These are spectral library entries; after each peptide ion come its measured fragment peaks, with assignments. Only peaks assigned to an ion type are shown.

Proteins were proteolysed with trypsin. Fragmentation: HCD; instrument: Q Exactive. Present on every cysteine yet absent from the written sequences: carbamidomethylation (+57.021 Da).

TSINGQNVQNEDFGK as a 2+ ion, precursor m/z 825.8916
129.10 50 y1-H2O
130.09 10 y1-NH3
147.11 20 y1
161.09 41 a2
171.08 31 b2-H2O
172.07 19 int NG
173.13 25 int SI-CO
186.09 17 int GQ
186.12 26 y2-H2O
187.11 13 y2-NH3
189.09 79 b2
201.12 21 int SI
204.13 91 y2
214.12 14 int NV
226.08 11 int NE-H2O
228.13 38 int IN
243.11 24 int QN
244.09 12 int NE
284.16 46 b3-H2O
285.16 25 int ING
300.13 35 int NGQ
342.18 16 int QNV
351.20 85 y3
359.12 23 int NED
414.17 10 int NGQN
455.23 10 b5-H2O
466.23 65 y4
487.18 10 int QNED
577.26 12 y5-H2O
595.27 48 y5
692.29 14 y6-NH3
709.32 100 y6
819.36 30 y7-H2O
820.35 72 y7-NH3
837.37 48 y7
936.45 44 y8
1050.49 53 y9
1161.52 21 y10-NH3
1218.54 11 y11-NH3
1235.57 42 y11
1332.58 24 y12-NH3
1349.61 31 y12
Probability correct: 0.99

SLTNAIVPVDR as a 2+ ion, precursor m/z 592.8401
86.10 100 L/I immonium
87.06 10 N immonium
173.13 55 a2
175.12 47 y1
201.12 30 b2
215.14 9 int LT
216.10 16 int TN
269.12 7 int TNA-H2O
284.16 6 b3-H2O
287.13 19 int TNA
302.17 5 b3
312.16 5 int PVD
469.24 18 b5-H2O
486.27 51 y4
585.34 43 y5
698.42 37 y6
769.46 22 y7
883.50 13 y8
984.55 10 y9
Probability correct: 0.99